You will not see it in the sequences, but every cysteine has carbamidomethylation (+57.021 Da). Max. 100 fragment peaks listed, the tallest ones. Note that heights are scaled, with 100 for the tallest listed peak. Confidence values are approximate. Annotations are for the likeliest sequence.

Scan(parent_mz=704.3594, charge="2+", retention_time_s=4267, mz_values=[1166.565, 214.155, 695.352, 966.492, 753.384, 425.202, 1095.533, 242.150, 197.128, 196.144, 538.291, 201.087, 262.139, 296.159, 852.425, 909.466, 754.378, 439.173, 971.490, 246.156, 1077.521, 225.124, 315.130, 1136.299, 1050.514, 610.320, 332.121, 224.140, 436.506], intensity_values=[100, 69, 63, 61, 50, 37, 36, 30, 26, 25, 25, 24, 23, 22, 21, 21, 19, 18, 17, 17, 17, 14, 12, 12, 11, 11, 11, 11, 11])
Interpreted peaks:
y2 +DK	262.139
y3 +Y	425.202
y4 +I	538.291
y6 +SQ	753.384
y8 +GV	909.466
y9 +G	966.492
y10 +E	1095.533
y11 +A	1166.565
b2 +QI	242.150
y10-18	1077.521
b2-18	224.140
b2-17	225.124
b3-17	296.159
b9-18	852.425
a2	214.155
prec-18^2+	695.352
int(AE)	201.087
int(AEGG)	315.130
Candidate: QIAEGGVSQIYDK
Probability: 99%
Competing matches: none
Molecular formula: C61H98N16O22
Precursor mass error: +0.1 ppm
Bonds covered: 8 of 12
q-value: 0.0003
Source protein: Flagellin (flaA, O67803)
Position in protein: 76-88
Species: Aquifex aeolicus
Precursor neutral mass: 1406.704 Da
Cleavage: one end was not made by the enzyme
Order not shown by the fragments: Q1-I2, G6-V7, S8-Q9, D12-K13

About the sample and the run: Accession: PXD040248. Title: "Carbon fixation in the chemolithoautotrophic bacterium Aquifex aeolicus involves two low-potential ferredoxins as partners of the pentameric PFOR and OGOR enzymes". Species of origin: Aquifex aeolicus. Sample conditions: strain: VF5; material: cells; medium: SME mineral medium with thiosulfate under H2/CO2; time: late exponential phase; extract: total protein extract (5% SDS), S-Trap digestion. The proteins had been digested by trypsin. Mass spectrometer Q Exactive, fragmentation HCD.